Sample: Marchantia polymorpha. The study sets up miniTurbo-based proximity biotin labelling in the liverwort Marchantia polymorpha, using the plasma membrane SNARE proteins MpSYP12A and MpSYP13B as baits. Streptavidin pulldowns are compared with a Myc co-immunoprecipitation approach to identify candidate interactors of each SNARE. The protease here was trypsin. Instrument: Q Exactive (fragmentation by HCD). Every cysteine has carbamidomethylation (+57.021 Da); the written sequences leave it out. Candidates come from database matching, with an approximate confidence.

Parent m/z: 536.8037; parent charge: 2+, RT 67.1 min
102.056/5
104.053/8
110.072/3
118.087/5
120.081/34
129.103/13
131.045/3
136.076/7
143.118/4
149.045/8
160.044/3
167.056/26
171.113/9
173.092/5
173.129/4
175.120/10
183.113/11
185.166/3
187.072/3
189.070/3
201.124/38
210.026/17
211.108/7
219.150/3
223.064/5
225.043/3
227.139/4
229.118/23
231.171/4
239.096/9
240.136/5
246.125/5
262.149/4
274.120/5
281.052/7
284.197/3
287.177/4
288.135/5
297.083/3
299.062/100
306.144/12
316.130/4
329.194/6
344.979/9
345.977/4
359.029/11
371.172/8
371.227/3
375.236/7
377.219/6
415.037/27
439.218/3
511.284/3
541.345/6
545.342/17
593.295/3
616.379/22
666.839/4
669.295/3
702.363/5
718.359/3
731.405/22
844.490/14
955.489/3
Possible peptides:
* EVLDAGLLSR (prob. 99%)
Modified residues: none
Molecular formula: C46H81N13O16
Precursor mass error: +0.4 ppm
Intensity explained: 29%
Backbone bonds with an ion: 7 of 9
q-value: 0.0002
Observed mass: 1071.593 Da
Order not shown by the fragments: E1-V2, G6-L7
Peaks accounted for: 201.12: a2, 229.12: b2, 731.41: y7, 616.38: y6, 545.34: y5, 844.49: y8, 175.12: y1, 211.11: b2-18, 375.24: y3, 102.06: a1, 262.15: y2, 439.22: b4-18, 284.20: GLL internal, 371.23: GLLS internal